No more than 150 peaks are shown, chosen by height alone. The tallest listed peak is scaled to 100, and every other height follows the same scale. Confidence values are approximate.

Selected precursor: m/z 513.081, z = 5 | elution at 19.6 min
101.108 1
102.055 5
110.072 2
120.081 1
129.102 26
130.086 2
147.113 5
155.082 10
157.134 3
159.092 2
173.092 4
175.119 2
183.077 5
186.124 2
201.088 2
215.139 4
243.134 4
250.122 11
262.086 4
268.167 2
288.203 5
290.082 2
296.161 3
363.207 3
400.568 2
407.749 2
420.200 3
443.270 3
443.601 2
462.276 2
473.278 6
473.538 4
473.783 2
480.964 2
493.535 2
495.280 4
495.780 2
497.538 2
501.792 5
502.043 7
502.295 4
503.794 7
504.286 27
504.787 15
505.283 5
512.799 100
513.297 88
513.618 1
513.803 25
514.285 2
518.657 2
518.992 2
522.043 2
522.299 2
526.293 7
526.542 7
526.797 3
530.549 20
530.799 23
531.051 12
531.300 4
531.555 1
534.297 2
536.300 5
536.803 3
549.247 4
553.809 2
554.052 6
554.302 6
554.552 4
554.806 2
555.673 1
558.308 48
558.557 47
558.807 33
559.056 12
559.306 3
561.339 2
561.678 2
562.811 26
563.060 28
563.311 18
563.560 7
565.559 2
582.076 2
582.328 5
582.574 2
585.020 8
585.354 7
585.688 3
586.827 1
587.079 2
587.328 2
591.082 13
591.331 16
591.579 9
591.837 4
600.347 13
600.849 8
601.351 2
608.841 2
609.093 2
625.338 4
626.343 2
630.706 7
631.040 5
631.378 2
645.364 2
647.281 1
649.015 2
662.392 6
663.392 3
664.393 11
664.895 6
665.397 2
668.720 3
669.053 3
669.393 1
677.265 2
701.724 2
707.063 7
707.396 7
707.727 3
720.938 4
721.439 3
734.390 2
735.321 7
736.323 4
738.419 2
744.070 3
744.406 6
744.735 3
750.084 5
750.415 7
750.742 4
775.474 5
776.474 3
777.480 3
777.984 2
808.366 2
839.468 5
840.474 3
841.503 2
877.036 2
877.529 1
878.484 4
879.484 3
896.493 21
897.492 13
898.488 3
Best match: EALEDNHAQLLKKQEQLREIR
P(correct): 0.99
PTMs: none | Monoisotopic mass: 2560.3721 Da | Share of listed intensity explained: 17% | From protein: Uncharacterized protein (Amuc_1485, B2UL34)
What each peak is:
y1 +R: 175.119
y2 +I: 288.203
y6^2: 407.749
y8^2 +QE: 536.300
y9^2 +K: 600.347
y9^3: 400.568
y10^2 +K: 664.393
y10^3: 443.270
y11^2 +L: 720.938
y11^3: 480.964
y12^2 +L: 777.480
y12^3: 518.657
y13^2 +Q: 841.503
y13^3: 561.339
y14^2 +A: 877.036
y14^3: 585.020
y15^3 +H: 630.706
y16^3 +N: 668.720
y17^3 +D: 707.063
y18^3 +E: 750.084
b2 +EA: 201.088
b2-H2O: 183.077
b3-H2O: 296.161
a1: 102.055
a2: 173.092
immonium K: 101.108
immonium H: 110.072
y10^3 isotope: 443.601
y12^3 isotope: 518.992
y8^2 isotope: 536.803
y13^3 isotope: 561.678
y14^3 isotope: 585.354
y14^3 2nd isotope: 585.688
y9^2 isotope: 600.849
y9^2 2nd isotope: 601.351
y15^3 isotope: 631.040
y15^3 2nd isotope: 631.378
y10^2 isotope: 664.895
y10^2 2nd isotope: 665.397
y16^3 isotope: 669.053
y16^3 2nd isotope: 669.393
y17^3 isotope: 707.396
y17^3 2nd isotope: 707.727
y11^2 isotope: 721.439
y18^3 isotope: 750.415
y12^2 isotope: 777.984
Probably co-isolated: KGTLYVICK, charge 2, m/z 512.80; its peaks: y1 147.113, b2 186.124, y2 250.122, y3 363.207, y4 462.276, y5 625.338, b6 662.392, y6 738.419, b7 775.474, y7 839.468, b8 878.484, y8 896.493

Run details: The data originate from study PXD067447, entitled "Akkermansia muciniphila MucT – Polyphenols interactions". Source organism: Akkermansia muciniphila ATCC BAA-835. Proteolysis was carried out with trypsin. The measurements used Orbitrap Exploris 480 as the mass spectrometer and HCD for fragmentation.